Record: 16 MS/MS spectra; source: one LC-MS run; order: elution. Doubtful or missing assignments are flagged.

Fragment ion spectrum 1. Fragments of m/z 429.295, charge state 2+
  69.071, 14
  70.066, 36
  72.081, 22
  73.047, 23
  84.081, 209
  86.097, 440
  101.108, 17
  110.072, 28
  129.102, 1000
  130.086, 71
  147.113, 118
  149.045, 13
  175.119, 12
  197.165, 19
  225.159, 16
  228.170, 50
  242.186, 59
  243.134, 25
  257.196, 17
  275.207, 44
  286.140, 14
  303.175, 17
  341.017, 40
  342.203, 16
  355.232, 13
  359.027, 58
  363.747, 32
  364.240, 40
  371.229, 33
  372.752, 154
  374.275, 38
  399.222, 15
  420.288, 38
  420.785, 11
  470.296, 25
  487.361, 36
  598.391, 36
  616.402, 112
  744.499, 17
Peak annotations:
ion	m/z
immonium V	72.081
immonium K-NH3	84.081
immonium L/I	86.097
immonium K	101.108
y1-H2O	129.102
y1-NH3	130.086
y1	147.113
b2-NH3	225.159
int VK	228.170
b2	242.186
int EI	243.134
y2-H2O	257.196
y2	275.207
int EIV	342.203
y6-H2O^2	363.747
y6-NH3^2	364.240
b3	371.229
y6^2	372.752
y3	374.275
parent-H2O^2	420.288
parent-NH3^2	420.785
int KEIV	470.296
y4	487.361
y5-H2O	598.391
y5	616.402
y6	744.499
Sequence: IKEIVKK
How sure: 0.95
Stretches of unproven order: none

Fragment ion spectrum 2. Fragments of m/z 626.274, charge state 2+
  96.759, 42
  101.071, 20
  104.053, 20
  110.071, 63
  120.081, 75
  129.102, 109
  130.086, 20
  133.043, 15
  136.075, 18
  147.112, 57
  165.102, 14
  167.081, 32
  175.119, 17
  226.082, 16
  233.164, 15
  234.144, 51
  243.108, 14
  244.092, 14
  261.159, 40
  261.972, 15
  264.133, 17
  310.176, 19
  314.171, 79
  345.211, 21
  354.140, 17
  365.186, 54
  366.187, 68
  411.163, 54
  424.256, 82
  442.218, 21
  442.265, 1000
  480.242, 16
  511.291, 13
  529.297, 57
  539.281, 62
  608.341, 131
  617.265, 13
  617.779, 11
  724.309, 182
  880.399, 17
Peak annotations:
ion	m/z
immonium Q	101.071
immonium C(cam)	133.043
immonium Y	136.075
y1	175.119
b2-H2O	226.082
b2	244.092
b3-H2O	354.140
b4-H2O	411.163
parent-H2O^2	617.265
y5	724.309
y7	880.399
Sequence: ENQGVPYEC[Carbamidomethyl]R
How sure: 0.75

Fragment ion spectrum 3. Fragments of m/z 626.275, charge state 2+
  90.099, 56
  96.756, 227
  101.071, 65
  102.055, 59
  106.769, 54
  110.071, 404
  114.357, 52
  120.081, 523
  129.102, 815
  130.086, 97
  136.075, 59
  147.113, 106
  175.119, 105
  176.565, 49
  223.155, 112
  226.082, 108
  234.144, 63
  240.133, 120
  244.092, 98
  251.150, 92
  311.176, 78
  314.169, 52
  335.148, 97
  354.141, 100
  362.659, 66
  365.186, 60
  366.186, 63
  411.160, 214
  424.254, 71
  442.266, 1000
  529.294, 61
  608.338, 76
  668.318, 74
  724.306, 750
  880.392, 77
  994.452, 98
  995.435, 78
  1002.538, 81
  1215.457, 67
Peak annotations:
ion	m/z
immonium Q	101.071
a1	102.055
immonium Y	136.075
y1	175.119
b2-H2O	226.082
b2	244.092
y2	335.148
b3-H2O	354.141
y5^2	362.659
b4-H2O	411.160
y5	724.306
y7	880.392
Sequence: ENQGVPYEC[Carbamidomethyl]R
How sure: 0.90
Stretches of unproven order: E1-N2, G4-V5, P6-E8

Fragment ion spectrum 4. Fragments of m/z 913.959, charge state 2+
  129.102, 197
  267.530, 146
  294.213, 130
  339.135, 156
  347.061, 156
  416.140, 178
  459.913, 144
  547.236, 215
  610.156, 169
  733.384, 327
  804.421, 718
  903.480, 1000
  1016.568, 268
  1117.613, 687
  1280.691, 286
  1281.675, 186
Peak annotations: none
Sequence: not identified

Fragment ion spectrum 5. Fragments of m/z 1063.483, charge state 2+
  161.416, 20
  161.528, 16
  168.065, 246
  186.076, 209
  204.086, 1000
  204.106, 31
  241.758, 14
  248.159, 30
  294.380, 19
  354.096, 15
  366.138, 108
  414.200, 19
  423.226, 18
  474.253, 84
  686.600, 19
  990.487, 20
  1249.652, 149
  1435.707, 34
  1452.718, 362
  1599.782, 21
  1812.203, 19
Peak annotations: none
Sequence: not identified

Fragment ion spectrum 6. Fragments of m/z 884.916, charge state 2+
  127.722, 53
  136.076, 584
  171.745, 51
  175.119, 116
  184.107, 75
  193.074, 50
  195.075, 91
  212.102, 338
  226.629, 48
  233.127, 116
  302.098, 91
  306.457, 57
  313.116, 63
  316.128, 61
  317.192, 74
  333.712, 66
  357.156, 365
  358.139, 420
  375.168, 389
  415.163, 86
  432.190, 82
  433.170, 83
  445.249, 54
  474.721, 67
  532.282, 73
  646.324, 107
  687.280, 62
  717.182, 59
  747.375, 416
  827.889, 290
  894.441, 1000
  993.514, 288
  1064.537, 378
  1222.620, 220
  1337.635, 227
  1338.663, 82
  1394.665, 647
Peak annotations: none
Sequence: unidentified

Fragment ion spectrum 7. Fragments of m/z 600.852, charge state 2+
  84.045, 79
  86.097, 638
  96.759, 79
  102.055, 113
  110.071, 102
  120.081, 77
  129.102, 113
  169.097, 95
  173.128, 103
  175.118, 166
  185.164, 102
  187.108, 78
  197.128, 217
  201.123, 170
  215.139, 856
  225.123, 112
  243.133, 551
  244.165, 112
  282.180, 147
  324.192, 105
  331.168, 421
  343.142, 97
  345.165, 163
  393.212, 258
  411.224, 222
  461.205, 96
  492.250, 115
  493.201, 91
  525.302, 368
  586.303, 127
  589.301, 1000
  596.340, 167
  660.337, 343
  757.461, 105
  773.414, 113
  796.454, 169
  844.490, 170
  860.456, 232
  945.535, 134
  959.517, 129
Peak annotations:
ion	m/z
immonium L/I	86.097
a2	129.102
y1	175.118
y7	757.461
y8	844.490
y9	945.535
Sequence: VGVTSGAIIIDR
How sure: 0.85
Stretches of unproven order: V1-V3, G6-D11
Probably mixed in: EIVSLAPPTM[Oxidation]K (2+, m/z 601.33): b2 243.133, y4 492.250, y5 589.301, y6 660.337, y8 860.456, y9 959.517

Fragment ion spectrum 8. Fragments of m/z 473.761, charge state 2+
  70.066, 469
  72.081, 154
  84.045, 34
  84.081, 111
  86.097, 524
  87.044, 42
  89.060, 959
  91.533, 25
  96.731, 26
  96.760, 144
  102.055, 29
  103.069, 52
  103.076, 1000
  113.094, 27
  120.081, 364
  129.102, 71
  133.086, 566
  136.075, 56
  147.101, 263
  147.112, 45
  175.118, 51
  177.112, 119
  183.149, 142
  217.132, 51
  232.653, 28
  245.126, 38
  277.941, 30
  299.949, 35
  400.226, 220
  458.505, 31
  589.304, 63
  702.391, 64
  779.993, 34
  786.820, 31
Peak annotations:
ion	m/z
immonium P	70.066
immonium L/I	86.097
immonium F	120.081
y1	175.118
a2	217.132
b2	245.126
y6^2	400.226
y4	589.304
y5	702.391
Sequence: FPLDWLR
How sure: 0.60

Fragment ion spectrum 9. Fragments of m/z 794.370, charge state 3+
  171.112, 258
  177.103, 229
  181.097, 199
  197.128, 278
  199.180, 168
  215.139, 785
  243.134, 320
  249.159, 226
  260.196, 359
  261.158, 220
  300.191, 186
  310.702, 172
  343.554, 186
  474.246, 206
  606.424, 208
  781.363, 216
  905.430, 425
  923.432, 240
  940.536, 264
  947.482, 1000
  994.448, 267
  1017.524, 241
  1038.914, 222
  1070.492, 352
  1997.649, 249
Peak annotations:
ion	m/z
a2	215.139
b2	243.134
y2	260.196
y8^2	474.246
y15^2	905.430
y8	947.482
Sequence: LEDVDYADDERIDQIESDLK
How sure: 0.60

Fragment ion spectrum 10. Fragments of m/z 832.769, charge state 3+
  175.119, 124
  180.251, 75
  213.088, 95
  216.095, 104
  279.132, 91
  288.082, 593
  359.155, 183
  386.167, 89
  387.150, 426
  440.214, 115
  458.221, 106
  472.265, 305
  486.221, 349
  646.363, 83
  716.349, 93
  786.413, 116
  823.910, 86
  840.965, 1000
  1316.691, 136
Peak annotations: none
Sequence: none found

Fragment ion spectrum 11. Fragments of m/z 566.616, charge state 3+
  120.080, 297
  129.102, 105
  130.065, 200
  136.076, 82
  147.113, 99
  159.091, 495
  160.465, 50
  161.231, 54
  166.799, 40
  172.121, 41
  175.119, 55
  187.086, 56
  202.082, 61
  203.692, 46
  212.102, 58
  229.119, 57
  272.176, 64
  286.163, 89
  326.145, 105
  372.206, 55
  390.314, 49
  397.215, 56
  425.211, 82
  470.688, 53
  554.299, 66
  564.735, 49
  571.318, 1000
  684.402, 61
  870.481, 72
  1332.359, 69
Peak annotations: none
Sequence: not identified

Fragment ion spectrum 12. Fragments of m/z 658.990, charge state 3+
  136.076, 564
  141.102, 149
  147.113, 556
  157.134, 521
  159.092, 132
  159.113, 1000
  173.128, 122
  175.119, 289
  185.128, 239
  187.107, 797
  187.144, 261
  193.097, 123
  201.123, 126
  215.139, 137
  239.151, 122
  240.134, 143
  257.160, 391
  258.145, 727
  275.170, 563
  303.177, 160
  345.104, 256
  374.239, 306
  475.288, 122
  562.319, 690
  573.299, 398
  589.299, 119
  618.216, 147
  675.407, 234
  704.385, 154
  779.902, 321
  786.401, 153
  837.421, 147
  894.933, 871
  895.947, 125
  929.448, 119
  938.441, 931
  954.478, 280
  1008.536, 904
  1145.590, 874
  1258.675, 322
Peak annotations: none
Sequence: unidentified

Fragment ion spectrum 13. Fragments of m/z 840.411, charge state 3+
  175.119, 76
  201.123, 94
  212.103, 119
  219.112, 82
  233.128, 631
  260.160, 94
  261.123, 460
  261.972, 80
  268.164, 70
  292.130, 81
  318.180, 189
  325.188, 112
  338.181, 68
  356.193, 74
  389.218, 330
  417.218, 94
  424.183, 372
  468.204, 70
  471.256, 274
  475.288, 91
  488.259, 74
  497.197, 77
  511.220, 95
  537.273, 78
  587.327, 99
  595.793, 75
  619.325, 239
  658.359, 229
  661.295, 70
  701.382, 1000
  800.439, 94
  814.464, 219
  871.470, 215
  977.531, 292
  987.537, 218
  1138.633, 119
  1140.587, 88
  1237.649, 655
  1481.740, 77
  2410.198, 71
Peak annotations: none
Sequence: unidentified

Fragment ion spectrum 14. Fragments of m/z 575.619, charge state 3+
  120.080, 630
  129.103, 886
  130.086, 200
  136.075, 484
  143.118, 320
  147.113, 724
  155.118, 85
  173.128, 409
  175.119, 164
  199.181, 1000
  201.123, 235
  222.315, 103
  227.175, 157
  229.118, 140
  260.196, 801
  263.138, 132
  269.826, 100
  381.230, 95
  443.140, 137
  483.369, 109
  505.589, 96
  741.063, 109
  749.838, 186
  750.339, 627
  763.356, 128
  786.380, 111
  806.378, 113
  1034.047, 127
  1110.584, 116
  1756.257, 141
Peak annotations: none
Sequence: unidentified

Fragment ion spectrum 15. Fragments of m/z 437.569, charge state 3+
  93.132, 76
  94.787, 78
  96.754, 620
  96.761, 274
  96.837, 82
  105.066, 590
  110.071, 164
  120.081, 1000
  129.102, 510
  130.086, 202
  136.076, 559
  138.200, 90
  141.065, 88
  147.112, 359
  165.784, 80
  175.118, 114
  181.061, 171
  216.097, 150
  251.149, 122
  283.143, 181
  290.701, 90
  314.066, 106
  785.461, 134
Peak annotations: none
Sequence: unidentified

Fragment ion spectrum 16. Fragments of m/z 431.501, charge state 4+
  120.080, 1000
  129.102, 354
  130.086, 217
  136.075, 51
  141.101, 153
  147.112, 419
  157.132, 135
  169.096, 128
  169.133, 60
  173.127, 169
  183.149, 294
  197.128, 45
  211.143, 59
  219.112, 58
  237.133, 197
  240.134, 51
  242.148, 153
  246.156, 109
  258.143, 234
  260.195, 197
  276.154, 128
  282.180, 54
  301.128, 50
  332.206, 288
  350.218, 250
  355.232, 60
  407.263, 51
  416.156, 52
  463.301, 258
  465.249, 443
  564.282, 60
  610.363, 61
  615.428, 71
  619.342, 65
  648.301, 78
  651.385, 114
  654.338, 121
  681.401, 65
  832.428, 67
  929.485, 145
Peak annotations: none
Sequence: no reliable match

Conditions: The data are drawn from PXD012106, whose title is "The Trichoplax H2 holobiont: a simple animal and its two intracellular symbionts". The sample was sourced from Trichoplax sp. H2. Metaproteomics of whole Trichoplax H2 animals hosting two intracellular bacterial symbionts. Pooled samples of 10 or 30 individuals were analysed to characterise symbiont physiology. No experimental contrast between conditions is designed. Experimental condition: material: whole animals. Digestion: trypsin. These are HCD spectra acquired on Q Exactive.